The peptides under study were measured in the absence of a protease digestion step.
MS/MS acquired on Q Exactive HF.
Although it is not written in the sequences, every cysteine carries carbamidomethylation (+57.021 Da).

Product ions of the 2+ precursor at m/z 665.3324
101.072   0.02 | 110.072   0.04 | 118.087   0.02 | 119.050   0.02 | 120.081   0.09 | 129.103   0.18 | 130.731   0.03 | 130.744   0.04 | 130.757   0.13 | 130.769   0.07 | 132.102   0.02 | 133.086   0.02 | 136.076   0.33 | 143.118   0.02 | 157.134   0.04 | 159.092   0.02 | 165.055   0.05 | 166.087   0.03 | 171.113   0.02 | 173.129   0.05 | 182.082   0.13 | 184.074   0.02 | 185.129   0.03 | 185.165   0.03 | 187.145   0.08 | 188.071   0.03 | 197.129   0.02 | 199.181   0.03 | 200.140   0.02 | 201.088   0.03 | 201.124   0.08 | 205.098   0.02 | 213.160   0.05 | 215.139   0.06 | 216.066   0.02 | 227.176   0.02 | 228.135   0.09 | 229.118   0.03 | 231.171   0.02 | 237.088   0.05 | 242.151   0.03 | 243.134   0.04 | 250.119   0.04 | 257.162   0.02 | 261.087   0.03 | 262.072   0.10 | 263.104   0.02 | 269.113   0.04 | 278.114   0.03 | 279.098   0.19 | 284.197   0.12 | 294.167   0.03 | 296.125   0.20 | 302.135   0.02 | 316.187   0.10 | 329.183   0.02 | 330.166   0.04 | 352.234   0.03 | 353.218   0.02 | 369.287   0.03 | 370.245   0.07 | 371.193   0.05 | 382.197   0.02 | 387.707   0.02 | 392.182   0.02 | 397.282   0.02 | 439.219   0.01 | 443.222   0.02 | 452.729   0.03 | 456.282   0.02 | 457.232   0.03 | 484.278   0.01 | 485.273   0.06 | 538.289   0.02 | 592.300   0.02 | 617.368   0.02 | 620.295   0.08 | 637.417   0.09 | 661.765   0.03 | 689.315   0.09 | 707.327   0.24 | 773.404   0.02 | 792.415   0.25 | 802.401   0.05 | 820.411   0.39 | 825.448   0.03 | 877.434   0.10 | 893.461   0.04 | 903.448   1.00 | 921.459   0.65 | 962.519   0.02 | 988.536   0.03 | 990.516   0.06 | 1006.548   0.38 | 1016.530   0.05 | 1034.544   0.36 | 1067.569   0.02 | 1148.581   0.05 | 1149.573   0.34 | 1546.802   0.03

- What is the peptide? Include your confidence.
  RHYYSITINY
Posterior probability: 0.99
Also possible: none in contention

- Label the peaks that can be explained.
  110.07 → Imm-H
136.08 → Imm-Y
173.13 → internal SI-CO
182.08 → y1
187.15 → internal IT-CO
197.13 → internal IT-H2O
200.14 → internal IN-CO
201.12 → internal SI
215.14 → internal IT
228.14 → internal IN
278.11 → y2-H2O
279.10 → y2-NH3
294.17 → b2
296.13 → y2
329.18 → internal TIN
392.18 → y3-NH3
439.22 → b3-H2O
457.23 → b3
592.30 → a4
620.30 → b4
689.32 → b5-H2O
707.33 → b5
792.42 → a6
802.40 → b6-H2O
820.41 → b6
893.46 → a7
903.45 → b7-H2O
921.46 → b7
1006.55 → a8
1016.53 → b8-H2O
1034.54 → b8
1148.58 → b9

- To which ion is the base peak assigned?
  At m/z 903.448: b7-H2O, corresponding to the first 7 residues (RHYYSIT), charge 1+ after loss of water.

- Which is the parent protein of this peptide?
  26S proteasome non-ATPase regulatory subunit 14 (PSMD14, O00487), residues 198 to 207.